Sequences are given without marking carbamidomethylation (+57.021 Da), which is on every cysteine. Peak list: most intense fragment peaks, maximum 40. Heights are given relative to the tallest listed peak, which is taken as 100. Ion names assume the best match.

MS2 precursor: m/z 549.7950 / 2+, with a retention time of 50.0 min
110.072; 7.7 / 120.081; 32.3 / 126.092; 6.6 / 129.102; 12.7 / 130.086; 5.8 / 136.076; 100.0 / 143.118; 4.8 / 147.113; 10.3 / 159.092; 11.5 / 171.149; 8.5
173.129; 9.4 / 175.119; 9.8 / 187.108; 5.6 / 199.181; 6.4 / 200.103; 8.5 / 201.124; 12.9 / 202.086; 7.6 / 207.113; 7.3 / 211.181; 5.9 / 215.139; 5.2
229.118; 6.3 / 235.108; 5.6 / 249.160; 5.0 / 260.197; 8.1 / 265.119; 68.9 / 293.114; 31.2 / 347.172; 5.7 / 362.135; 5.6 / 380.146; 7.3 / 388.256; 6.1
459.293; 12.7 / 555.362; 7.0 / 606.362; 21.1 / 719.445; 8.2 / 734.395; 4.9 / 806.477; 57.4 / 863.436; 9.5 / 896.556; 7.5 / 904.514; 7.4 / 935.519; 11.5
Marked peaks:
- 136.08: imm(Y)
- 265.12: a_2
- 806.48: y_7
- 120.08: imm(F)
- 293.11: b_2
- 606.36: y_5
- 201.12: internal SL
- 129.10: y_1-H2O
- 459.29: y_4
- 935.52: y_8
- 147.11: y_1
- 173.13: internal SL-CO
- 200.10: internal AQ
- 719.45: y_6
- 260.20: y_2
- 380.15: b_3
- 388.26: y_3
- 130.09: y_1-NH3
- 347.17: internal FAQ
- 362.14: b_3-H2O
Matches:
- YESLFAQLK - 99%
Mods: none | Monoisotopic mass: 1097.5757 Da | Backbone bonds with an ion: 8 of 8 | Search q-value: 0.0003 | Measured neutral mass: 1097.575 Da | Order not fixed by the main ion series: none

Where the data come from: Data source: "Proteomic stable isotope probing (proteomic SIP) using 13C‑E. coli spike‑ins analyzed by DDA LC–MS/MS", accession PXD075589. Sample details: organism: mouse gut microbiome with Escherichia coli spike-in; material: feces peptides spiked with E. coli peptides; treatment: 13C-labeled E. coli peptide spike-in; dose: 2 atom% 13C. Cleavage enzyme: trypsin. Recorded with HCD fragmentation (instrument: Orbitrap Fusion).